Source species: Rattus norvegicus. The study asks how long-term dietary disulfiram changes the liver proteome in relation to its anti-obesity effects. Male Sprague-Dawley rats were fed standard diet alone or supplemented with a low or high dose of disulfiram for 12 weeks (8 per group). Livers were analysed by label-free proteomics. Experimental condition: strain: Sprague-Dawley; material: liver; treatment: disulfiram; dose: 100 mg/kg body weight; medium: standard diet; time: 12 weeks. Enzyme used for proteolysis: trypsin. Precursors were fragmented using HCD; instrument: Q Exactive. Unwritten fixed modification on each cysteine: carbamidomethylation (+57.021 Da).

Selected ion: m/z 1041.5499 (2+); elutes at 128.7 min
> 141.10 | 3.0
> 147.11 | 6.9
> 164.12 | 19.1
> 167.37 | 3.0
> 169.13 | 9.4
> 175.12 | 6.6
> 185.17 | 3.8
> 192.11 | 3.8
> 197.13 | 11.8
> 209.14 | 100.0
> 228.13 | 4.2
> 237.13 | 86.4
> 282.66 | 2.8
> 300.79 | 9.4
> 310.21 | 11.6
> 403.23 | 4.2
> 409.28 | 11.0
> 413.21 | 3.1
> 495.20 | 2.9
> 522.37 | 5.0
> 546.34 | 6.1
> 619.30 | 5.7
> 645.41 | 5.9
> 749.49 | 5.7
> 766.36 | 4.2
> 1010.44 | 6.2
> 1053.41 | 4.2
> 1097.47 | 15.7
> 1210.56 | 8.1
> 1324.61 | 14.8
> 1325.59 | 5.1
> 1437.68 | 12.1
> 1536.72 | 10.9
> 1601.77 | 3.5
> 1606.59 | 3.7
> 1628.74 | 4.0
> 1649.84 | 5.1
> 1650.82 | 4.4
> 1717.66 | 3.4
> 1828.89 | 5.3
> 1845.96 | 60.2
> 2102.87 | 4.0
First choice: HVPVLVLNISEDFSENAAK (prob. 99%)
Modified residues: none
Molecular formula: C93H148N24O30
Monoisotopic mass: 2081.0793 Da
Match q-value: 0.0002
Measured neutral mass: 2081.085 Da
Stretches of unproven order: H1-V2, P3-V4, E11-F13, S14-E15, N16-A18
Marked peaks: 147.11 y1, 169.13 internal-VP-CO, 197.13 internal-VP, 209.14 a2, 228.13 internal-LN, 237.13 b2, 310.21 internal-PVL, 403.23 y4, 409.28 internal-VPVL, 522.37 internal-PVLVL, 546.34 b5, 619.30 y6, 645.41 b6, 1010.44 y9, 1097.47 y10, 1210.56 y11, 1324.61 y12, 1437.68 y13, 1649.84 y15, 1845.96 y17